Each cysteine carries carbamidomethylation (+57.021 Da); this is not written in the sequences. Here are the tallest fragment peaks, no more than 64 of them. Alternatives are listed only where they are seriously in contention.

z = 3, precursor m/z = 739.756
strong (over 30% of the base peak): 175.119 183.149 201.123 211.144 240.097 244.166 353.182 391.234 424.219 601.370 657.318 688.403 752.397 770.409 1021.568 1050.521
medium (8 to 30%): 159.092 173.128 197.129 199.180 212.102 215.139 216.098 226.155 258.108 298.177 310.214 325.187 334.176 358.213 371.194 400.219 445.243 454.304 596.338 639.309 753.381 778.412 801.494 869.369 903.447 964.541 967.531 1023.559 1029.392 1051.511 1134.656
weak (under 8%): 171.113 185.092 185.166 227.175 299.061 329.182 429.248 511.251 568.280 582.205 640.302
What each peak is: 244.166 -> y2+ +PK, 391.234 -> y3+ +F, 601.370 -> y5+ +PL, 688.403 -> y6+ +S, 801.494 -> y7+ +L, 964.541 -> y8+ +Y, 1021.568 -> y9+ +G, 1134.656 -> y10+ +L, 258.108 -> b2+ +EQ, 371.194 -> b3+ +L, 657.318 -> b6+ +ASQ, 770.409 -> b7+ +I, 226.155 -> y2-H2O+, 240.097 -> b2-H2O+, 353.182 -> b3-H2O+, 424.219 -> b4-H2O+, 511.251 -> b5-H2O+, 639.309 -> b6-H2O+, 640.302 -> b6-NH3+, 752.397 -> b7-H2O+, 753.381 -> b7-NH3+, 171.113 -> internal LG, 173.128 -> internal TV-CO, 183.149 -> internal PL-CO, 185.092 -> internal SP, 197.129 -> internal LT-H2O, 199.180 -> internal IL-CO, 201.123 -> internal TV, 211.144 -> internal PL, 215.139 -> internal LT, 216.098 -> internal SQ, 227.175 -> internal IL, 298.177 -> internal LSP, 329.182 -> internal SQI, 334.176 -> internal LGY, 358.213 -> internal PLF, 400.219 -> internal QLAS, 445.243 -> internal SPLF
ID: EQLASQILTVLGYLSPLFPK
Confidence in the match: 0.99
Other contenders: none
PTMs: none
Monoisotopic mass: 2216.2457 Da
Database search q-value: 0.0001

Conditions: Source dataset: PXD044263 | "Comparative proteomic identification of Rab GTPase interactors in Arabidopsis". Species sampled: Arabidopsis thaliana. Sample details: strain: Col-0; material: roots; treatment: naphthyl acetic acid; dose: 5 µM; time: 3 days after treatment (17 days growth); medium: 0.3x Murashige and Skoog, 1% sucrose, liquid; extract: anti-GFP co-immunoprecipitation of crosslinked microsomes. Protein cleavage by trypsin. Spectra were acquired on Q Exactive.